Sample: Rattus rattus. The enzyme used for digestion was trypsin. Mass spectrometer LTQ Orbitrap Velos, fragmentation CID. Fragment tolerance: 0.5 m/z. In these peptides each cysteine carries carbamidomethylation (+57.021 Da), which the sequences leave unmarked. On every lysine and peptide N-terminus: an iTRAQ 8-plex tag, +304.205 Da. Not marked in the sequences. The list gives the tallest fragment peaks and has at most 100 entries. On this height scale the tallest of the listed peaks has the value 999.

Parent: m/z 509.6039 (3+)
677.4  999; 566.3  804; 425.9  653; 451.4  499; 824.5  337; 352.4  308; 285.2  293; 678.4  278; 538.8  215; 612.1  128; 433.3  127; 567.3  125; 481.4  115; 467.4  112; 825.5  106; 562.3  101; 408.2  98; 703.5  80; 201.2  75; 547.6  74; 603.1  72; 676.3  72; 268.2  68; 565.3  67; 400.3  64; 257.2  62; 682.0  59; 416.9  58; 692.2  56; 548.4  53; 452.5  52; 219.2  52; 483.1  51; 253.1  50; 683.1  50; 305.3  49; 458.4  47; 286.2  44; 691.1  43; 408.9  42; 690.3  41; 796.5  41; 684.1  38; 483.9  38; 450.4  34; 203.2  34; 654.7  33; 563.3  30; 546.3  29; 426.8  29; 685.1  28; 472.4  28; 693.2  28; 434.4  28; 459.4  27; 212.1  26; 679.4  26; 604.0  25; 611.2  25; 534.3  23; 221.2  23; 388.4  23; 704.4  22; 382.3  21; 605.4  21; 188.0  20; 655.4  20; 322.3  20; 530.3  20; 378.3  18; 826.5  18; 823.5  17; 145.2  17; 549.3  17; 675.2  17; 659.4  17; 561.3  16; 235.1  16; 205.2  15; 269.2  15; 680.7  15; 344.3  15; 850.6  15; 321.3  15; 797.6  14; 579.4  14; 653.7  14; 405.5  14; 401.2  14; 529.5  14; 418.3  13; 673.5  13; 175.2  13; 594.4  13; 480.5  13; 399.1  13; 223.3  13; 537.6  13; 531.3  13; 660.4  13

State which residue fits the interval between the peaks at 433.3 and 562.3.
For a gap of 129.0, the match is glutamate (E), with residue mass 129.0.

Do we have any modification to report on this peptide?
No.

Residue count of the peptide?
7 residues long.

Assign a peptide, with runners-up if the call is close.
QEDFHDK
Posterior probability: 99%

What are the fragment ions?
352.4 -> y3++, 425.9 -> y4++, 433.3 -> b1+, 451.4 -> y1+, 452.5 -> y1+ 13C, 481.4 -> b5++, 538.8 -> b6++ or y6-H2O++, 562.3 -> b2+, 563.3 -> b2+ 13C, 566.3 -> y2+, 567.3 -> y2+ 13C, 677.4 -> b3+, 678.4 -> b3+ 13C, 703.5 -> y3+, 704.4 -> y3+ 13C, 824.5 -> b4+, 825.5 -> b4+ 13C

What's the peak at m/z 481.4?
Peak m/z 481.4 -> b5++: the first 5 residues (QEDFH), charge 2+.